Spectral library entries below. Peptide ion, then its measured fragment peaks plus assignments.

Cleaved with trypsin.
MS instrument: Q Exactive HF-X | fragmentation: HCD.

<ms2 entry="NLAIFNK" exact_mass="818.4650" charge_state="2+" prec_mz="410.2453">
<mz>120.083 129.104 130.088 141.104 143.120 147.115 155.120 157.136 173.131 175.121 183.115 185.131 200.142 211.111 226.122 228.138 240.138 244.133 254.153 261.160 262.122 265.122 282.149 299.175 308.201 358.216 373.191 391.203 393.219 408.230 419.252 436.236 476.266 521.315 551.264 592.354 633.383 705.437 715.423 721.375</mz>
<relInt>0.15 0.26 0.06 0.06 0.04 0.12 0.19 0.09 0.05 0.04 0.22 0.10 1.00 0.04 0.08 0.23 0.05 0.08 0.10 0.32 0.06 0.09 0.03 0.09 0.07 0.11 0.05 0.06 0.13 0.38 0.05 0.05 0.05 0.21 0.09 0.51 0.04 0.03 0.08 0.06</relInt>
<label>"F immonium" "y1-18" "y1-17" "" "" "y1" "" "int LA-28" "" "" "" "int LA" "a2" "b2-17" "" "b2" "" "y2-17" "" "y2" "int FN" "" "b3-17" "b3" "" "" "" "y3-17" "" "y3" "" "" "" "y4" "" "y5" "" "y6" "" ""</label>
</ms2>
Conf.: almost certain

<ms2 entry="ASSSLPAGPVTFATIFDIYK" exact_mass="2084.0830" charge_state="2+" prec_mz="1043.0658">
<mz>159.078 169.100 226.121 227.142 228.101 254.153 297.124 300.948 310.181 315.134 323.175 333.145 357.181 382.214 383.199 392.198 400.225 401.214 410.208 418.236 422.247 423.261 428.219 446.230 523.298 685.364 820.453 820.951 876.987 884.457 899.499 970.534 1117.601 1217.627 1218.655 1219.674 1414.776 1471.805 1542.831 1639.895</mz>
<relInt>0.11 0.14 0.15 0.11 0.12 0.20 0.33 0.27 0.19 0.51 0.15 0.20 0.13 0.10 0.12 0.13 0.27 0.10 0.30 0.40 0.22 0.13 0.37 0.24 0.11 0.13 0.83 1.00 0.11 0.16 0.13 0.18 0.12 0.10 0.30 0.16 0.24 0.31 0.10 0.92</relInt>
<label>"b2" "int PA" "int PAG" "" "b3-18" "int GPV" "" "" "y2" "b4-18" "int PAGP" "b4" "" "" "" "" "" "" "" "a5" "int PAGPV" "y3" "b5-18" "b5" "int PAGPVT" "y5" "y15^2" "y15^2 isotope" "y16^2" "" "y7" "y8" "y9" "" "y10" "" "y12" "y13" "y14" "y15"</label>
</ms2>
Conf.: almost certain

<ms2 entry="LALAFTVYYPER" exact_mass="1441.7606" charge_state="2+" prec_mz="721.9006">
<mz>120.083 129.104 136.078 147.115 157.136 173.131 175.122 185.131 201.126 215.142 249.163 250.122 256.170 278.118 298.217 300.942 315.171 374.245 377.187 386.171 401.221 478.236 564.284 658.362 725.338 727.350 779.438 811.479 826.406 866.474 904.426 927.462 965.545 1055.532 1074.541 1128.606 1145.580 1242.653 1269.636 1382.718</mz>
<relInt>0.27 0.24 0.55 0.20 0.60 1.00 0.19 0.99 0.51 0.15 0.35 0.34 0.15 0.23 0.34 0.16 0.56 0.18 0.16 0.15 0.17 0.19 0.21 0.20 0.15 0.44 0.15 0.26 0.35 0.84 0.14 0.59 0.47 0.18 0.48 0.18 0.28 0.20 0.16 0.15</relInt>
<label>"F immonium" "" "Y immonium" "" "a2" "" "y1" "b2" "" "" "" "" "int ALA" "" "b3" "" "" "" "" "" "y3" "" "y4" "" "" "y5" "" "" "" "" "" "y7" "" "" "y8" "" "y9" "" "" ""</label>
</ms2>
Conf.: almost certain

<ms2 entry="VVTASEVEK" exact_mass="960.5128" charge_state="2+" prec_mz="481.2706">
<mz>110.073 129.104 130.088 136.078 147.115 169.136 171.117 171.152 175.122 181.100 197.131 199.147 209.095 235.123 258.148 276.159 290.085 324.673 375.228 389.170 406.207 447.223 462.749 472.746 483.738 484.243 488.244 518.271 532.266 532.768 591.308 648.338 662.346 714.385 721.346 763.394 811.405 829.405 862.460 924.489</mz>
<relInt>0.14 0.32 0.10 0.17 0.16 0.11 0.07 1.00 0.08 0.06 0.14 0.33 0.09 0.17 0.08 0.12 0.06 0.07 0.08 0.06 0.13 0.12 0.07 0.14 0.07 0.09 0.07 0.11 0.16 0.22 0.17 0.20 0.15 0.07 0.08 0.93 0.15 0.09 0.09 0.06</relInt>
<label>"" "y1-18" "y1-17" "" "y1" "" "" "a2" "" "" "" "b2" "" "" "y2-18" "y2" "" "" "y3" "int TASE" "" "" "" "" "" "" "" "" "" "" "y5" "" "y6" "" "" "y7" "" "" "y8" ""</label>
</ms2>
Conf.: almost certain

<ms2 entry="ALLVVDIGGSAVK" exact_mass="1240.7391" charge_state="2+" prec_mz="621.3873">
<mz>104.055 120.083 129.104 130.088 136.078 147.115 157.136 184.074 185.131 185.167 202.085 209.106 213.163 230.081 247.078 253.195 298.217 327.134 369.292 397.286 458.785 460.283 507.312 518.300 528.326 573.368 625.382 631.386 672.440 738.466 746.415 765.403 819.510 845.485 867.511 916.563 944.553 1013.618 1032.622 1057.639</mz>
<relInt>0.05 0.10 0.06 0.04 0.04 0.10 0.18 0.06 0.32 0.11 0.07 0.08 0.07 0.12 0.05 0.04 0.32 0.07 0.04 0.07 0.19 0.04 1.00 0.11 0.04 0.06 0.06 0.11 0.05 0.06 0.19 0.04 0.07 0.35 0.04 0.24 0.18 0.17 0.07 0.08</relInt>
<label>"" "" "y1-18" "y1-17" "" "y1" "a2" "int GGS-18" "b2" "" "int GGS" "" "" "" "" "" "b3" "" "a4" "b4" "" "" "" "y6" "" "" "" "y7" "" "" "y8" "" "" "y9" "" "" "y10" "" "" "y11"</label>
</ms2>
Conf.: almost certain